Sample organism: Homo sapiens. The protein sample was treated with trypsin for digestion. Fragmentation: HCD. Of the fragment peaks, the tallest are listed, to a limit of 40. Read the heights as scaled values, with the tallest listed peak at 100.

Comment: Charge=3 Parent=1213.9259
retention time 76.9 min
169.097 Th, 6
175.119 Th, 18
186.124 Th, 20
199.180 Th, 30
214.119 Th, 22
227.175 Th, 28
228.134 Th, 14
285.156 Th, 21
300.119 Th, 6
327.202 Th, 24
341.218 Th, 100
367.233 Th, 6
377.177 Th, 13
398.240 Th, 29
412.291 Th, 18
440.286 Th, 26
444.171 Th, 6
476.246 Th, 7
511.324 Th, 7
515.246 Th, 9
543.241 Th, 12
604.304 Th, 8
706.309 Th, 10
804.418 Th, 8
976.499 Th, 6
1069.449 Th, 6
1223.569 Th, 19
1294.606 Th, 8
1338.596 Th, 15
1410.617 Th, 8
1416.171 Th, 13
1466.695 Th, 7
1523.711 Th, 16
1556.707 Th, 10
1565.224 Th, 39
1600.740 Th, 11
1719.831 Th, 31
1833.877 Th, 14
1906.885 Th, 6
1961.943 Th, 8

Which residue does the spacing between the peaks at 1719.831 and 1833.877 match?
A residue mass of 114.043, that of asparagine (N), matches the observed gap of 114.046.

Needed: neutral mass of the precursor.
It is 3638.756 Da, since (m/z − 1.00728) × 3 gives that value.

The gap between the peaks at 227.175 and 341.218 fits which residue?
Gap 114.043: asparagine (N), residue mass 114.043.

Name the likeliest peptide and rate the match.
IINVAPSDSGVYSFEVQNPVGKDSC(+57.02)TASLQVSDR, probability 99%

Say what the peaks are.
ion	m/z
b3	341.218
y29++	1565.224
y16	1719.831
a2	199.180
internal INVA	398.240
b2	227.175
b4	440.286
internal INV	327.202
internal NV	214.119
internal NVA	285.156
internal GK	186.124
y11	1223.569
a4	412.291
y1	175.119
y14	1523.711
y12	1338.596
internal IN	228.134
y17	1833.877
y3	377.177
internal PSDSGV	543.241
y30++	1600.740
y29-NH3++	1556.707
y7	804.418
y18	1961.943
y5	604.304
y4	476.246
y13	1466.695
b5	511.324
internal PSD	300.119
internal PSDSG	444.171
internal AP	169.097
y9	976.499

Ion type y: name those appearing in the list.
y1, y3, y4, y5, y7, y9, y11, y12, y13, y14, y16, y17, y18, y29 and y30.

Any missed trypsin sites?
1, located after K22.

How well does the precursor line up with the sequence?
Theoretical m/z = 1213.9247, thus error = +1.0 ppm.

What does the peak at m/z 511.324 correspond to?
The ion observed at m/z 511.324 is b5. It represents the first 5 residues (IINVA), charge 1+.